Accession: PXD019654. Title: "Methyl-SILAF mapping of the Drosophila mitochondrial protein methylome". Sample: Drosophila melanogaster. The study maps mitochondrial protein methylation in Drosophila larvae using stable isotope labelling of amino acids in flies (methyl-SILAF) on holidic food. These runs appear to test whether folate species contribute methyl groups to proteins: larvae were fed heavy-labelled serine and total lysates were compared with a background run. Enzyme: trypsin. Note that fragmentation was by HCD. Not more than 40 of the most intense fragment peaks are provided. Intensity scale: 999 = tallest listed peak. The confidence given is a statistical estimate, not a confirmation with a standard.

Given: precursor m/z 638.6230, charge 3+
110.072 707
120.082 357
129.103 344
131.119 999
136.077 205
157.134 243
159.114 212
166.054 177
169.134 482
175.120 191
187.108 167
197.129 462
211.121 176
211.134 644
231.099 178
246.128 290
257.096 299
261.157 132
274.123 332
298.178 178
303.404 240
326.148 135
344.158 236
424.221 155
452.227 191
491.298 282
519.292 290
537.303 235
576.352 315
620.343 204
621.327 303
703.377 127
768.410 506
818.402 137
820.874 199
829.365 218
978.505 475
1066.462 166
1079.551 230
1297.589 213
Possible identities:
* LC[Carbamidomethyl]PVSQYHDDQNLHTS - 60%
* anything else - 40%
Measured neutral mass: 1912.847 Da
Matched peaks: 110.072 imm H, 136.077 imm Y, 246.128 a2, 274.123 b2, 326.148 y3-H2O, 344.158 y3, 452.227 b4-H2O, 820.874 y14^2, 1066.462 y9